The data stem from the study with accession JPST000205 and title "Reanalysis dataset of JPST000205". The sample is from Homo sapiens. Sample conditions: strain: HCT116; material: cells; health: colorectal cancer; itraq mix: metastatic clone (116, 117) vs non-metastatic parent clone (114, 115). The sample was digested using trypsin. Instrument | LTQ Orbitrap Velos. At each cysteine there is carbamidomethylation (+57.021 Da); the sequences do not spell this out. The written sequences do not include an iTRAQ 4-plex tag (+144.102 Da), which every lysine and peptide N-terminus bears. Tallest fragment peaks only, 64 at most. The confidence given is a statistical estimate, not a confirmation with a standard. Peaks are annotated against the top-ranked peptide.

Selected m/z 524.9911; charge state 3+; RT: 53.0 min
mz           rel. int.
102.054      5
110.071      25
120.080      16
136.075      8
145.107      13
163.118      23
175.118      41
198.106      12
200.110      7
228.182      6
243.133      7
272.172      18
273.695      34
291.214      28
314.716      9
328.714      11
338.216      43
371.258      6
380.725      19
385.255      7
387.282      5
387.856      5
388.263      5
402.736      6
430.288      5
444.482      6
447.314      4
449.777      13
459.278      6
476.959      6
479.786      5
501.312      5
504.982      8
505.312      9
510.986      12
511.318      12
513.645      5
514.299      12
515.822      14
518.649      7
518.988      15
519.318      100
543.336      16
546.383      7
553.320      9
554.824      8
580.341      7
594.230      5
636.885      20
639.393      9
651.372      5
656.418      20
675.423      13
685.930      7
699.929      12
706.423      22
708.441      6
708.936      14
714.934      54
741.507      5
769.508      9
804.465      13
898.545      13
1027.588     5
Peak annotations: 102.054 -> imm. E | 145.107 -> intact tag | 175.118 -> y1 | 243.133 -> int(IE) | 272.172 -> b3(2+) | 273.695 -> y3(2+) | 328.714 -> b4(2+) | 338.216 -> y4(2+) | 385.255 -> b5(2+) | 402.736 -> y5(2+) | 430.288 -> y2-17 | 447.314 -> y2 | 449.777 -> b6(2+) | 459.278 -> y6(2+) | 501.312 -> int(EVK) | 514.299 -> b7(2+) | 515.822 -> y7(2+) | 518.988 -> p-18(3+) | 519.318 -> p-17(3+) | 543.336 -> b3 | 546.383 -> y3 | 554.824 -> b8-18(2+) | 580.341 -> y8(2+) | 636.885 -> y9(2+) | 639.393 -> b4-17 | 656.418 -> b4 | 675.423 -> y4 | 699.929 -> b9(2+) | 741.507 -> a5 | 769.508 -> b5 | 804.465 -> y5 | 898.545 -> b6 | 1027.588 -> b7
Top hit: RIELLEEVKR (99%)
Chemical formula: C64[13C]6H125N19[15N]2O19; Precursor mass error: -5.6 ppm; Intensity explained: 59%; Bonds covered: 9 of 9; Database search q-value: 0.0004; From protein: RNA helicase aquarius (AQR, O60306); Position in protein: 905-914; Species: Homo sapiens; Neutral mass: 1571.951 Da; Residues whose order the peaks leave open: none